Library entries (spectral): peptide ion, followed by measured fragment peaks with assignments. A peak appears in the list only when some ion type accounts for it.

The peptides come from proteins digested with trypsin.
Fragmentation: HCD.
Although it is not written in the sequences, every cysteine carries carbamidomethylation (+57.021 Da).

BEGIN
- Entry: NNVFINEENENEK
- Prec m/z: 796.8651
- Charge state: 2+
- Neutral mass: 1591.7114
mz:229.09 ab:1000 = b2; mz:328.16 ab:647 = b3; mz:1265.56 ab:500 = y10; mz:1005.42 ab:485 = y8
mz:1118.51 ab:350 = y9; mz:212.07 ab:281 = b2-NH3; mz:633.29 ab:184 = y5; mz:762.32 ab:123 = y6
mz:311.13 ab:119 = b3-NH3; mz:1364.62 ab:106 = y11; mz:988.40 ab:102 = y8-NH3; mz:390.20 ab:93 = y3
mz:244.09 ab:78 = int NE; mz:201.10 ab:74 = a2; mz:891.36 ab:70 = y7; mz:519.24 ab:69 = y4
mz:458.21 ab:65 = b4-NH3; mz:1248.54 ab:64 = y10-NH3; mz:247.14 ab:57 = int VF; mz:373.13 ab:56 = int NEE
END
Match probability: 99%

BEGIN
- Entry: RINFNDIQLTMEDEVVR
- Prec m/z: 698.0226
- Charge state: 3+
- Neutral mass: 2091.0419
mz:760.38 ab:1000 = b6; mz:978.46 ab:488 = y8; mz:746.36 ab:370 = y6; mz:873.46 ab:345 = b7
mz:1091.54 ab:330 = y9; mz:877.41 ab:312 = y7; mz:175.12 ab:294 = y1; mz:1001.51 ab:189 = b8
mz:1219.59 ab:148 = y10; mz:617.33 ab:132 = y5
END
Match probability: 99%

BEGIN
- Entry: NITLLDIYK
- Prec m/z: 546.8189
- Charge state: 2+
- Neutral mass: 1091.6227
mz:200.14 ab:1000 = a2; mz:136.08 ab:548 = Y immonium; mz:865.50 ab:408 = y7; mz:443.25 ab:199 = int TLLD
mz:147.11 ab:186 = y1; mz:310.18 ab:169 = y2; mz:228.13 ab:156 = b2; mz:129.10 ab:153 = y1-H2O
mz:764.46 ab:126 = y6; mz:651.37 ab:125 = y5; mz:215.14 ab:117 = int IT; mz:187.14 ab:107 = int IT-CO
mz:130.09 ab:103 = y1-NH3; mz:538.29 ab:96 = y4; mz:342.20 ab:87 = int LLD; mz:423.26 ab:86 = y3
END
Match probability: 99%

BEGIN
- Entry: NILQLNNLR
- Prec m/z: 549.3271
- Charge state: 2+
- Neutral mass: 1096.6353
mz:200.14 ab:1000 = a2; mz:870.52 ab:702 = y7; mz:757.43 ab:407 = y6; mz:228.13 ab:316 = b2
mz:629.37 ab:253 = y5; mz:175.12 ab:179 = y1; mz:516.29 ab:146 = y4; mz:341.22 ab:75 = b3
mz:242.15 ab:69 = int LQ; mz:740.41 ab:63 = y6-NH3
END
Match probability: 99%

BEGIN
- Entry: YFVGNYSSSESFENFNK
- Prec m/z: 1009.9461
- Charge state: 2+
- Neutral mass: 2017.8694
mz:283.14 ab:1000 = a2; mz:311.14 ab:725 = b2; mz:1275.55 ab:467 = y11; mz:1610.68 ab:293 = y14+i
mz:1609.69 ab:254 = y14; mz:1188.52 ab:248 = y10; mz:522.27 ab:243 = y4; mz:885.41 ab:201 = y7
mz:1438.61 ab:180 = y12; mz:1101.49 ab:171 = y9; mz:651.31 ab:170 = y5; mz:261.16 ab:157 = y2
mz:271.14 ab:131 = int VGN; mz:1611.66 ab:121 = b14; mz:564.25 ab:118 = b5-NH3; mz:1014.46 ab:106 = y8
mz:408.22 ab:104 = y3; mz:1592.66 ab:77 = y14-NH3; mz:335.14 ab:76 = int GNY; mz:1258.52 ab:73 = y11-NH3
END
Match probability: 99%